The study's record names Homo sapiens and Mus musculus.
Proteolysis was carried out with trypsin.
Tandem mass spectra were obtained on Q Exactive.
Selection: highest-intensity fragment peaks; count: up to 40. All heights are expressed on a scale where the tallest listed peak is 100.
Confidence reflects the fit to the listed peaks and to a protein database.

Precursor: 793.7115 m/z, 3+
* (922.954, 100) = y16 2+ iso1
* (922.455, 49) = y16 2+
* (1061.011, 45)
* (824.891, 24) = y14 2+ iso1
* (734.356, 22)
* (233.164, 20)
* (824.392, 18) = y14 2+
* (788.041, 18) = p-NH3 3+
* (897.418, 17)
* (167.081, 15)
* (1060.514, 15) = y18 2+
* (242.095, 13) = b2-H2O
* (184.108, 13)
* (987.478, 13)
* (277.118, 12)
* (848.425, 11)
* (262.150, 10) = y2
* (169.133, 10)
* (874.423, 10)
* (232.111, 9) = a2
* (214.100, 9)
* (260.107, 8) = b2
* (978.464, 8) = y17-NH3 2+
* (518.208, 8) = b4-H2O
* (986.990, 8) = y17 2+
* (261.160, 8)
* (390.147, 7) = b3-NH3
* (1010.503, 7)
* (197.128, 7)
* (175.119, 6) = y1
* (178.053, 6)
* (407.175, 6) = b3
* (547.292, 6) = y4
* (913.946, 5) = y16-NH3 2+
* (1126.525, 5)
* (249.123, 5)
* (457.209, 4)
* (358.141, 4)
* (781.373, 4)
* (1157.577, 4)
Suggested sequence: QMFEPVSCTFTYLLGDRESR
Conf.: 90%
Mods: none; Chemical formula: C104H159N27O33S2; Theoretical neutral mass: 2378.1035 Da; Precursor mass error: +3.9 ppm; Explained intensity: 56%; Bond coverage: 7 of 19; From protein: Persulfide dioxygenase ETHE1, mitochondrial (ETHE1, O95571); Position in protein: 27-46; Taxon: Homo sapiens; Precursor neutral mass: 2378.113 Da; Order not shown by the fragments: Q1-M2, P5-V6, S7-D16, R17-E18